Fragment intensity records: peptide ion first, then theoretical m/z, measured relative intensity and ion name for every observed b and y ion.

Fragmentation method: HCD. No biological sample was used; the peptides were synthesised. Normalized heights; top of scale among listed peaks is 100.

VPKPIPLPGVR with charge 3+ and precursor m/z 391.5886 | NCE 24
175.12	3	y1+
197.13	2	b2+
211.64	1	b4++
214.63	28	y4++
268.18	1	b5++
271.18	1	y5++
274.19	1	y2+
316.71	21	b6++
319.70	2	y6++
325.22	1	b3+
331.21	8	y3+
373.25	9	b7++
376.24	1	y7++
421.78	1	b8++
422.28	1	b4+
424.77	1	y8++
428.26	100	y4+
488.82	1	y9++
535.36	12	b5+
537.35	2	y10++
541.35	3	y5+
632.41	1	b6+
638.40	6	y6+
745.50	4	b7+
751.48	1	y7+
848.54	5	y8+

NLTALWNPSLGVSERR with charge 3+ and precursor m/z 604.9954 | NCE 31
166.11	1	y2++
175.12	10	y1+
228.13	19	b2+
329.18	4	b3+
331.22	3	y2+
400.22	2	b4+
500.78	13	y9++
513.30	2	b5+
557.80	15	y10++
646.36	6	y5+
650.84	39	y11++
703.38	2	y6+
707.38	28	y12++
742.90	50	y13++
793.43	100	y14++
813.43	2	b7+
849.97	1	y15++
910.48	1	b8+
1000.55	4	y9+
1114.60	2	y10+

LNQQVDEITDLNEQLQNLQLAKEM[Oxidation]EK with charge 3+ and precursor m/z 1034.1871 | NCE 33
147.11	18	y1+
228.13	83	b2+
276.16	10	y2+
356.19	100	b3+
423.19	38	y3+
484.25	46	b4+
552.23	47	y4+
583.32	17	b5+
680.33	39	y5+
751.37	59	y6+
864.45	42	y7+
916.46	11	y15++
940.47	11	b8+
973.01	10	y16++
992.51	37	y8+
1030.52	15	y17++
1081.04	22	y18++
1105.59	20	y9+
1137.59	15	y19++
1219.64	38	y10+
1259.62	14	y21++
1347.69	18	y11+
1460.78	19	y12+

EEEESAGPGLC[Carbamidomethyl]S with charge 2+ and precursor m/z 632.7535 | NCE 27
259.09	52	b2+
266.08	100	y2+
533.24	45	y5+
590.26	68	y6+
675.25	19	b6+
748.33	31	y8+
886.34	24	b9+
999.43	26	b10+

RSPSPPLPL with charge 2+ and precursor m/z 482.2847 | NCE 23
132.10	1	y1+
229.15	91	y2+
244.14	1	b2+
263.14	3	b5++
311.67	6	b6++
342.24	1	y3+
368.21	2	b7++
416.74	6	b8++
428.23	3	b4+
439.29	1	y4+
525.28	1	b5+
536.34	2	y5+
622.33	1	b6+
720.43	1	y7+
735.41	100	b7+

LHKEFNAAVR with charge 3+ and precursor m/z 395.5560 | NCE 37
175.12	100	y1+
251.15	62	b2+
274.19	41	y2+
345.22	79	y3+
416.26	79	y4+
530.30	18	y5+
677.37	29	y6+
806.42	26	y7+
934.51	17	y8+

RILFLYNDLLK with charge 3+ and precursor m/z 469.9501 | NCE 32
147.11	10	y1+
192.14	1	b3++
260.20	13	y2+
270.19	6	b2+
373.28	8	y3+
383.21	2	y6++
383.28	40	b3+
439.75	1	y7++
488.31	10	y4+
530.34	100	b4+
602.35	30	y5+
643.43	41	b5+
765.41	39	y6+
806.49	3	b6+
878.50	6	y7+
1035.56	2	b8+
1148.65	1	b9+

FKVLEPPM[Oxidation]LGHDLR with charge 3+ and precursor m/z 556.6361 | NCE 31
175.12	3	y1+
270.65	2	y4++
276.17	20	b2+
288.20	29	y2+
299.16	1	y5++
355.70	1	y6++
357.71	2	b6++
375.24	12	b3+
403.23	2	y3+
406.24	1	b7++
429.22	1	y7++
477.74	9	y8++
479.76	1	b8++
488.32	2	b4+
526.27	100	y9++
540.29	3	y4+
590.79	3	y10++
597.31	10	y5+
617.37	4	b5+
647.33	5	y11++
696.87	8	y12++
710.39	6	y6+
714.42	1	b6+
760.92	1	y13++
857.43	2	y7+
954.48	7	y8+
958.51	1	b8+
1051.54	11	y9+
1180.58	2	y10+

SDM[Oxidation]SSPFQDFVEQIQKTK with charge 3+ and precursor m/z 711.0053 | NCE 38
147.11	28	y1+
203.07	39	b2+
248.16	42	y2+
350.10	46	b3+
376.26	46	y3+
437.13	4	b4+
487.29	32	y8++
504.31	41	y4+
524.17	7	b5+
560.82	4	y9++
617.40	36	y5+
621.22	4	b6+
682.36	11	y11++
745.46	33	y6+
755.90	17	y12++
804.43	63	y13++
847.94	10	y14++
874.50	100	y7+
973.57	44	y8+
1120.64	44	y9+
1235.66	49	y10+
1363.72	23	y11+
1510.79	12	y12+
1607.84	4	y13+

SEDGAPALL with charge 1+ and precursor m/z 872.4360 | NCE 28
217.08	2	b2+
245.19	12	y2+
316.22	2	y3+
332.11	2	b3+
389.13	2	b4+
413.28	100	y4+
460.17	10	b5+
484.31	2	y5+
541.33	1	y6+
557.22	2	b6+
628.26	9	b7+
656.36	1	y7+
741.34	10	b8+

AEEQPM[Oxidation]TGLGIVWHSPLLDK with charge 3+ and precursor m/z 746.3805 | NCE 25
147.11	4	y1+
201.09	27	b2+
262.14	5	y2+
330.13	16	b3+
375.22	1	y3+
405.23	2	y7++
458.19	17	b4+
547.80	2	y9++
585.36	4	y5+
632.86	6	y11++
672.39	6	y6+
717.91	4	y13++
768.43	4	y14++
809.45	6	y7+
841.95	4	y15++
890.48	100	y16++
931.96	2	b17++
954.51	3	y17++
995.53	7	y8+
1019.03	8	y18++
1094.60	4	y9+
1143.54	1	b11+
1264.70	4	y11+
1434.81	1	y13+